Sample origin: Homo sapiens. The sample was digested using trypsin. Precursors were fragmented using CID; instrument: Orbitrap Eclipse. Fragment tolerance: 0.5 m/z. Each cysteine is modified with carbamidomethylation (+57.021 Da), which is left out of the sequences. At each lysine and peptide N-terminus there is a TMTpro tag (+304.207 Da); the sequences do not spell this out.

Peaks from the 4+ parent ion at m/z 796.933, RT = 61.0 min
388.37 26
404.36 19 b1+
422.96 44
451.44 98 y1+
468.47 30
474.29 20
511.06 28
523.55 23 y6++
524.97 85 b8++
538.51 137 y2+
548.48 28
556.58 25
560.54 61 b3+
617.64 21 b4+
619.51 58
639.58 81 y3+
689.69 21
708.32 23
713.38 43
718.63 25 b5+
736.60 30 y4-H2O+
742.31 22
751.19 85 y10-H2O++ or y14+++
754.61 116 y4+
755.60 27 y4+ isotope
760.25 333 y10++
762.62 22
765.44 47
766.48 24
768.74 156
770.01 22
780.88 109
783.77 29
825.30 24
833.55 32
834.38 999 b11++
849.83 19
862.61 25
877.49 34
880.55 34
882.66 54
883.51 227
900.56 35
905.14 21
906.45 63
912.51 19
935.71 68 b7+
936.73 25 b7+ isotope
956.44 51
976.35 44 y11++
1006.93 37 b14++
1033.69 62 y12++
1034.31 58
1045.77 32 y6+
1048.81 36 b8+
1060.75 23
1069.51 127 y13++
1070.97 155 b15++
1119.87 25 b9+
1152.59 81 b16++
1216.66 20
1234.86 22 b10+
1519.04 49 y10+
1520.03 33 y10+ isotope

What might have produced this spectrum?
VGVGTCGIADKPM[+15.9949]TQYQDTSK - fairly confident

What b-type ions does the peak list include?
b1, b3, b4, b5, b7, b8, b9, b10, b11, b14, b15 and b16.

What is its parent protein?
Survival of motor neuron-related-splicing factor 30 (SMNDC1, O75940), residues 209 to 229.